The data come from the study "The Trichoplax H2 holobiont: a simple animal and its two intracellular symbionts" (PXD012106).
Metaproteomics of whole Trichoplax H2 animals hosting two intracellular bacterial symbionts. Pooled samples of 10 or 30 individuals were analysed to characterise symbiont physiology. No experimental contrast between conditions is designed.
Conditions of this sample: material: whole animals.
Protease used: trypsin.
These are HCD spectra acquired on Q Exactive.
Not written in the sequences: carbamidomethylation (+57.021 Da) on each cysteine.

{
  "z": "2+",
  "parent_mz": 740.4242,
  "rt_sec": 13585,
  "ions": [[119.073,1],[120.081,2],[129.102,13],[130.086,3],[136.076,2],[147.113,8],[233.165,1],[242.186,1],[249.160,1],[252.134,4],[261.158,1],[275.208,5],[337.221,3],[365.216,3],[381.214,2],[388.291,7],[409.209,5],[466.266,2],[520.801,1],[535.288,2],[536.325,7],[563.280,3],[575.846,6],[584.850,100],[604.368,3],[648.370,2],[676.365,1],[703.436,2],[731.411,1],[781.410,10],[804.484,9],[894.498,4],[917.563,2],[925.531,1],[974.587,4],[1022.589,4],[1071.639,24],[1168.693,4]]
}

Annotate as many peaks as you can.
129.102 is y1-H2O, 130.086 is y1-NH3, 147.113 is y1, 242.186 is internal-IK, 252.134 is internal-PPG, 275.208 is y2, 365.216 is internal-LPPG, 381.214 is a4, 388.291 is y3, 409.209 is b4, 466.266 is internal-PPGLT, 535.288 is a6, 536.325 is y10++, 563.280 is b6, 575.846 is y11-H2O++, 584.850 is y11++, 604.368 is y5, 648.370 is a7, 676.365 is b7, 703.436 is y6, 731.411 is p-H2O++, 804.484 is y7, 917.563 is y8, 974.587 is y9, 1071.639 is y10, 1168.693 is y11

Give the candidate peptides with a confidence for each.
- [Gln->pyro-Glu]-QSLPPGLTVTDIKK	99%

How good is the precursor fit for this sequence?
Against the calculated m/z of 740.4245, the error is -0.4 ppm.

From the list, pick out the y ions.
y1, y2, y3, y5, y6, y7, y8, y9, y10 and y11.